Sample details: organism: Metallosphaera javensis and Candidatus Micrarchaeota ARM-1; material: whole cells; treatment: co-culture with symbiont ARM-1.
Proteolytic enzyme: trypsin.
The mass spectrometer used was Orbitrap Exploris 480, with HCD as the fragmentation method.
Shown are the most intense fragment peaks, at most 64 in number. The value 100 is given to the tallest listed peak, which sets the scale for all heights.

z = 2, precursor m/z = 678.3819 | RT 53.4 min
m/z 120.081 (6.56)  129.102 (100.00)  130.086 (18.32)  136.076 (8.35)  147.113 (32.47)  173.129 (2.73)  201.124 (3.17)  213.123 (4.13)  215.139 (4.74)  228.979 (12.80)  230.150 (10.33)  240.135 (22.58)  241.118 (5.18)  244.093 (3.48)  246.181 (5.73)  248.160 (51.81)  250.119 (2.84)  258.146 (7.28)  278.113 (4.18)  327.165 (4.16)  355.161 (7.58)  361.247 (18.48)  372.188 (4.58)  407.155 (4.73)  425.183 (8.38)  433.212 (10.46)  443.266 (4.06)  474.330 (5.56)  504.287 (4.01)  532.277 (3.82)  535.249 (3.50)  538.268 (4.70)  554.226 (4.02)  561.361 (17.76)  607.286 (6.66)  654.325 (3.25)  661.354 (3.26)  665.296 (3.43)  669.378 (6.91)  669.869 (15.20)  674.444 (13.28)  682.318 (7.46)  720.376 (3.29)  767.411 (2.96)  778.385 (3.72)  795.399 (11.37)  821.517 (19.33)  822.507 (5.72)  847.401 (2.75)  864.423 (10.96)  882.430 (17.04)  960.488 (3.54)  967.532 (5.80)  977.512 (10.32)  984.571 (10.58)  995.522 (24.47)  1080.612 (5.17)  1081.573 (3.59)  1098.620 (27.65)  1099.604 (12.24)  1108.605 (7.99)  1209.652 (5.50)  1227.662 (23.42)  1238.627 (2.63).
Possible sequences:
1. KENYFLSILTK: 99%
Elemental formula: C64H102N14O18; Calculated mass: 1354.7497 Da; Share of listed intensity explained: 88%; Bonds covered: 10 of 10; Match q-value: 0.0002; Precursor neutral mass: 1354.749 Da
Peaks accounted for:
147.113,y1
248.160,y2
361.247,y3
474.330,y4
561.361,y5
674.444,y6
821.517,y7
984.571,y8
1098.620,y9
1227.662,y10
258.146,b2
372.188,b3
535.249,b4
682.318,b5
795.399,b6
882.430,b7
995.522,b8
1108.605,b9
1209.652,b10
129.102,y1-H2O
130.086,y1-NH3
1080.612,y9-H2O
240.135,b2-H2O
241.118,b2-NH3
355.161,b3-NH3
665.296,b5-NH3
778.385,b6-NH3
864.423,b7-H2O
433.212,b7-NH3^2
977.512,b8-H2O
230.150,a2
654.325,a5
767.411,a6
967.532,a8
669.378,p-H2O^2
669.869,p-NH3^2
173.129,internal-LS-CO
201.124,internal-LS
215.139,internal-LT
244.093,internal-EN
250.119,internal-NY-CO
278.113,internal-NY
407.155,internal-ENY
425.183,internal-NYF
538.268,internal-NYFL
554.226,internal-ENYF
120.081,imm. F
136.076,imm. Y